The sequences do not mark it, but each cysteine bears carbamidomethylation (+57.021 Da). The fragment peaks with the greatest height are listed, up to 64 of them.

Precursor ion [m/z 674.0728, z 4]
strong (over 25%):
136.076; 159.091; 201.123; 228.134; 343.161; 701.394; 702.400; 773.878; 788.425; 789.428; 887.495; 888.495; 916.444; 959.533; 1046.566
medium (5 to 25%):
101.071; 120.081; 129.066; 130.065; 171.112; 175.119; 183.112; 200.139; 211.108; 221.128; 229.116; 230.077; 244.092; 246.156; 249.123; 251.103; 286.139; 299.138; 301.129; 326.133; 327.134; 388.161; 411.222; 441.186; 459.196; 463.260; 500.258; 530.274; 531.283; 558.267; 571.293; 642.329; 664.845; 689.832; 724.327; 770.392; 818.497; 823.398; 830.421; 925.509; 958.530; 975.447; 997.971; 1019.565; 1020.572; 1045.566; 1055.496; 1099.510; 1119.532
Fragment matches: 175.119 is y1 +R, 500.258 is y4 +HST, 571.293 is y5 +A, 642.329 is y6 +A, 770.392 is y7 +Q, 689.832 is y12(2+), 773.878 is y14(2+) +PA, 830.421 is y15(2+) +L, 916.444 is y17(2+) +GD, 997.971 is y18(2+) +Y, 1055.496 is y19(2+) +D, 228.134 is b2 +LN, 343.161 is b3 +D, 211.108 is b2-NH3, 326.133 is b3-NH3, 200.139 is a2, 244.092 is int(GAD), 286.139 is int(DLG), 101.071 is imm. Q, 136.076 is imm. Y, 159.091 is imm. W
Suggested sequence: LNDLGADYGDLPAHDGLWQAAHSTR
Assignment confidence: near certain
Alternatives: none found
Modified residues: none; Elemental formula: C117H173N35O39; Mass error: -0.3 ppm; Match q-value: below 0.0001
Apparently also in the isolation window: GGWSAVSGLDAAVR/2 at m/z 673.35, with 301.129 is b3, 388.161 is b4, 459.196 is b5, 558.267 is b6, 701.394 is y7, 788.425 is y8, 887.495 is y9, 958.530 is y10, 1045.566 is y11

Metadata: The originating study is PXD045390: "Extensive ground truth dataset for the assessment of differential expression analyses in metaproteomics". The enzyme used for digestion was trypsin. Data were collected with HCD fragmentation on Orbitrap Exploris 480.